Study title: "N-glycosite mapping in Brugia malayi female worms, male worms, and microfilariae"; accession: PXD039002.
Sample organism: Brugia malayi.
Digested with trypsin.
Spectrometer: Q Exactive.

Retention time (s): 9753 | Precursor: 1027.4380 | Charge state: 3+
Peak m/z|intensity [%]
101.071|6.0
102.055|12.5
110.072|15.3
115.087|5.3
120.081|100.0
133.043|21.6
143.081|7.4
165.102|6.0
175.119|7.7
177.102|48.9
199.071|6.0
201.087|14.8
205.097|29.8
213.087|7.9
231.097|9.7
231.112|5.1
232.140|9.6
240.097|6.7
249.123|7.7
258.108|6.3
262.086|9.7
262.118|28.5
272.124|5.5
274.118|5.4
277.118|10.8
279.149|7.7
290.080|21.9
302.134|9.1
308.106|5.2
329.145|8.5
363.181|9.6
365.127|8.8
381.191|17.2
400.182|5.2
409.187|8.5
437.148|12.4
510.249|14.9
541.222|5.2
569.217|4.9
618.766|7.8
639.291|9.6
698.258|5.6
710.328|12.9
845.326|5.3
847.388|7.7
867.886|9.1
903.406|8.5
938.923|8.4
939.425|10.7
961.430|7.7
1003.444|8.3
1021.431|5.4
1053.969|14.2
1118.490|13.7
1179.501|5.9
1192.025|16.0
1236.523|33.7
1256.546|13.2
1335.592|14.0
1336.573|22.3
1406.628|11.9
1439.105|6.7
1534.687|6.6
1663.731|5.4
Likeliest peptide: GFGFC(cam)EFETEAAAEQAVGSMNHAEFMGR
Match probability: 99%
Other candidates: n/a
Formula: C132H190N36O44S3 | Mass error: +0.7 ppm | Intensity explained: 93% | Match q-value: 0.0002 | Order not shown by the fragments: G1-F2, S19-M20
Assigned peaks:
- 175.12: y1
- 232.14: y2
- 363.18: y3
- 510.25: y4
- 639.29: y5
- 710.33: y6
- 847.39: y7
- 961.43: y8
- 1179.50: y10
- 1236.52: y11
- 618.77: y11^2+
- 1335.59: y12
- 1406.63: y13
- 1534.69: y14
- 1663.73: y15
- 867.89: y16^2+
- 903.41: y17^2+
- 938.92: y18^2+
- 1003.44: y19^2+
- 1053.97: y20^2+
- 1118.49: y21^2+
- 1192.03: y22^2+
- 1256.55: y23^2+
- 205.10: b2
- 262.12: b3
- 409.19: b4
- 569.22: b5
- 698.26: b6
- 845.33: b7
- 177.10: a2
- 381.19: a4
- 541.22: a5
- 1021.43: precursor-H2O^3+
- 115.09: internal AA-CO
- 143.08: internal AA
- 201.09: internal EA
- 213.09: internal ET-H2O
- 231.10: internal ET
- 240.10: internal EQ-H2O
- 249.12: internal EF-CO
- 258.11: internal EQ
- 262.09: internal C(cam)E-CO
- 272.12: internal EAA
- 277.12: internal EF
- 290.08: internal C(cam)E
- 302.13: internal TEA
- 308.11: internal FC(cam)
- 329.15: internal AEQ
- 365.13: internal GFC(cam)
- 400.18: internal AAEQ
- 437.15: internal FC(cam)E
- 101.07: immonium Q
- 102.06: immonium E
- 110.07: immonium H
- 120.08: immonium F
- 133.04: immonium C(cam)
- 939.43: y18^2+ M+1